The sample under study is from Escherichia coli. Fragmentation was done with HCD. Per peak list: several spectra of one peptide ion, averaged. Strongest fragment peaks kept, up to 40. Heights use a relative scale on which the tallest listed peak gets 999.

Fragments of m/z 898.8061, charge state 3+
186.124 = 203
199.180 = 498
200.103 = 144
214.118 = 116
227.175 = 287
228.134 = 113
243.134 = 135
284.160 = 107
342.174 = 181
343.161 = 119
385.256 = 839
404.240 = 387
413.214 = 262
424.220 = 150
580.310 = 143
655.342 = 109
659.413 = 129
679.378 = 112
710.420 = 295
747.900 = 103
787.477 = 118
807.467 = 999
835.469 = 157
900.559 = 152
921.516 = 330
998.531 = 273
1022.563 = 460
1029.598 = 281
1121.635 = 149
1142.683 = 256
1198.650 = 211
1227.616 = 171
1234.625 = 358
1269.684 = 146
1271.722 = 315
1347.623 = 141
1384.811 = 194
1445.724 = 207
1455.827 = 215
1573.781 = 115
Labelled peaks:
* 385.26 = y3 +PLR
* 710.42 = y6 +PID
* 807.47 = y7 +P
* 404.24 = y7^2+
* 921.52 = y8 +N
* 1022.56 = y9 +T
* 1121.64 = y10 +V
* 1234.63 = y20^2+
* 227.18 = b2 +II
* 1227.62 = b9
* 1445.72 = b11 +FA
* 1573.78 = b12 +Q
* 199.18 = a2
* 200.10 = int AQ
* 228.13 = int QV
Sequences that fit:
* IIYDYFRQQFAQVTNPPIDPLR	0.90
Mods: none
Chemical formula: C126H188N32O34
Cleavages seen: 9 of 21
Taxon: Escherichia coli